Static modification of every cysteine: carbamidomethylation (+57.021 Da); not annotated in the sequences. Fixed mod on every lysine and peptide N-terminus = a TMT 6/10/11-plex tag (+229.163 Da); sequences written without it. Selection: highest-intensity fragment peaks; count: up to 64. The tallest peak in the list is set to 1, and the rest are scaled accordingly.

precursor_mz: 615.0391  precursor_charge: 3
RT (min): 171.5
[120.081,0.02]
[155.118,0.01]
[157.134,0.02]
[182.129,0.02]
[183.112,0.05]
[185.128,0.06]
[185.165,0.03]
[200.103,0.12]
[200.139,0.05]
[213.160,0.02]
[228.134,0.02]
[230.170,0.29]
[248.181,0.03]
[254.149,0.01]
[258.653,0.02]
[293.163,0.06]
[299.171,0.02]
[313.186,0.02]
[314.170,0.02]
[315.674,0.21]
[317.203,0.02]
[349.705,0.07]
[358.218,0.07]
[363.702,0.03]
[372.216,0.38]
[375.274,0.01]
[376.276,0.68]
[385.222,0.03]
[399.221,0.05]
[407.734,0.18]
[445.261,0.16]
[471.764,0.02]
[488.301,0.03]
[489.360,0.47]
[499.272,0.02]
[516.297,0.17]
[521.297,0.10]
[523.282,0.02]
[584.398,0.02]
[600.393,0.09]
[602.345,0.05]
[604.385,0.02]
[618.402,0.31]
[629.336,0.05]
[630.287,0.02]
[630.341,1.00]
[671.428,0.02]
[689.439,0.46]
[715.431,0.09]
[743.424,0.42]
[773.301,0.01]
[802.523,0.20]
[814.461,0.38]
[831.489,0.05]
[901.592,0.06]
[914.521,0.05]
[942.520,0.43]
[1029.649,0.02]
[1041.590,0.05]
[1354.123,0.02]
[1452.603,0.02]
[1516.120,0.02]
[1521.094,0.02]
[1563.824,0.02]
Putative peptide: SQANIAQVLAELK
Confidence: confident, 99%
Next best: none
Formula: C76[13C]8H145N19[15N]2O24
Precursor mass error: -1.4 ppm
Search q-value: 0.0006
Observed mass: 1842.095 Da
Residues whose order the peaks leave open: none
Fragment ions: b4 = 630.341, y1 = 376.276, y2 = 489.360, y4 = 689.439, b7 = 942.520, b5 = 743.424, b6 = 814.461, y3 = 618.402, tag ion = 230.170, y5 = 802.523, b3 = 516.297, b2 = 445.261, internal-QA = 200.103, y3-H2O = 600.393, a5 = 715.431, y6 = 901.592, internal-IA = 185.128, internal-NI-CO = 200.139, a7 = 914.521, a4 = 602.345, b8 = 1041.590, a3 = 488.301, internal-VL-CO = 185.165, internal-IA-CO = 157.134, internal-NI = 228.134, internal-LAE = 314.170, internal-VL = 213.160, y7 = 1029.649, internal-ANI = 299.171, y4-H2O = 671.428, b1 = 317.203, b3-NH3 = 499.272, internal-IAQ = 313.186

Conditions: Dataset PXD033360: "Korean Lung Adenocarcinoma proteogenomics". Sample origin: Homo sapiens. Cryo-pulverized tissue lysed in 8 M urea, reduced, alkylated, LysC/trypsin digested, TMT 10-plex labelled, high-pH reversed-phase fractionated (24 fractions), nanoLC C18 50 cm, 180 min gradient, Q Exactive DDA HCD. Protein digestion was performed with trypsin. Acquired on Q Exactive with HCD.